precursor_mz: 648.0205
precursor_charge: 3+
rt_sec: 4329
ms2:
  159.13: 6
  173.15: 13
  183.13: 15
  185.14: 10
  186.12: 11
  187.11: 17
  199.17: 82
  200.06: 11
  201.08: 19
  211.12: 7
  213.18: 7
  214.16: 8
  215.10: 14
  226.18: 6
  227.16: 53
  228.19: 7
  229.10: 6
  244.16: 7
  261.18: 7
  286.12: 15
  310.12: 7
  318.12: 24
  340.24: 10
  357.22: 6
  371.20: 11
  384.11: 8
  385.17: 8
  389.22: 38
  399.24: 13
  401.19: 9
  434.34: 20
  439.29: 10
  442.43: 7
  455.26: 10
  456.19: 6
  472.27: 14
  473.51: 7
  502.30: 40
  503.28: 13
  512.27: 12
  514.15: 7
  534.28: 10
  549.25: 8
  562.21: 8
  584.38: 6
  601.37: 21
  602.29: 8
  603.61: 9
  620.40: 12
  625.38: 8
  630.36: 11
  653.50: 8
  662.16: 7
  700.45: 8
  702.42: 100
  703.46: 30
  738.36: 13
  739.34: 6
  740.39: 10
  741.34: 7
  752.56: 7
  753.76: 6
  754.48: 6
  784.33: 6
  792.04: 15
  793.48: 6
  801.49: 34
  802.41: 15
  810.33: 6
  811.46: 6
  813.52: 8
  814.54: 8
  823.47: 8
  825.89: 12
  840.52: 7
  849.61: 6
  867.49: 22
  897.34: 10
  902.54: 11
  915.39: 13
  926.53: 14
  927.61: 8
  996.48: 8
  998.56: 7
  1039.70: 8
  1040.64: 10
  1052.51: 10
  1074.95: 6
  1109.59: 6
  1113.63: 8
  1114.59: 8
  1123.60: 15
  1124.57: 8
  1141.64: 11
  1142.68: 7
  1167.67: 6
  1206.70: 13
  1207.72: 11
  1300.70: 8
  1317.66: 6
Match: IILDGLDADNTVTVIAGNK, 99%
Mods: none
Formula: C84H144N22O30
Mass error: -1.1 ppm
Share of listed intensity explained: 51%
Cleavages seen: 16 of 18
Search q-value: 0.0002
Organism: Homo sapiens
Measured neutral mass: 1941.040 Da
Residues whose order the peaks leave open: N18-K19
Peak annotations: 199.17 a2 | 227.16 b2 | 244.16 y2-NH3 | 261.18 y2 | 318.12 y3 | 340.24 b3 | 371.20 y4-H2O | 389.22 y4 | 455.26 b4 | 502.30 y5 | 503.28 y5 isotope | 512.27 b5 | 584.38 y6-NH3 | 601.37 y6 | 602.29 y6 isotope | 625.38 b6 | 702.42 y7 | 703.46 y7 isotope | 740.39 b7 | 801.49 y8 | 802.41 y8 isotope | 811.46 b8 | 902.54 y9 | 926.53 b9 | 927.61 b9 isotope | 998.56 y10-H2O | 1040.64 b10 | 1113.63 y11-H2O or a11 | 1114.59 y11-NH3 | 1123.60 b11-H2O | 1124.57 b11-H2O isotope | 1141.64 b11 | 1142.68 b11 isotope | 1317.66 y13

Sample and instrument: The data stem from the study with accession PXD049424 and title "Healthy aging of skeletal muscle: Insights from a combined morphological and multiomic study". Species: Homo sapiens. Sample details: material: skeletal muscle biopsy; clinical group: healthy (no neuromuscular disorder); extract: whole tissue protein lysate, tryptic digest. The sample was digested using trypsin. Instrument and fragmentation method: Orbitrap Fusion Lumos, HCD. The fragment scans are low resolution (about ±0.5 m/z).